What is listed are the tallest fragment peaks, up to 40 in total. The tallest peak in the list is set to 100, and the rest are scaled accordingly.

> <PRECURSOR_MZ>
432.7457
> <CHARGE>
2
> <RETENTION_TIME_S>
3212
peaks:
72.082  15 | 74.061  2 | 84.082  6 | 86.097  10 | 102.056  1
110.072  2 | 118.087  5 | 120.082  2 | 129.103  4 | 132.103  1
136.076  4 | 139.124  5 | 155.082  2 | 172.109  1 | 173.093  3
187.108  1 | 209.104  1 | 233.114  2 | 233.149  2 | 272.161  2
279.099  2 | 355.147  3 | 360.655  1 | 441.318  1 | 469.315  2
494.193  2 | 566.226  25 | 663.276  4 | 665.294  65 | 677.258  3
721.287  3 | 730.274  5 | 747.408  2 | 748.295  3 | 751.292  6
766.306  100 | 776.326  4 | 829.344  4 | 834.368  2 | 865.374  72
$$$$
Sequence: KLGAVYDV
Assignment confidence: 75%
Not ruled out: KIAGVDYV (prob. 10%)
The evidence is split between these peptides.
Matched peaks, assuming the first: immonium V at 72.08 | immonium K-17 at 84.08 | immonium L/I at 86.10 | y(1) at 118.09 | immonium Y at 136.08 | y(2) at 233.11 | a(5) at 441.32 | b(5) at 469.32 | b(7) at 747.41

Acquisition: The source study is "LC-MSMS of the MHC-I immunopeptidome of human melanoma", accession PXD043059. This sample is of Homo sapiens origin. The sample: extract: MHC class I immunoprecipitated peptides. Sample preparation did not include digestion with a protease. Which instrument? orbitrap.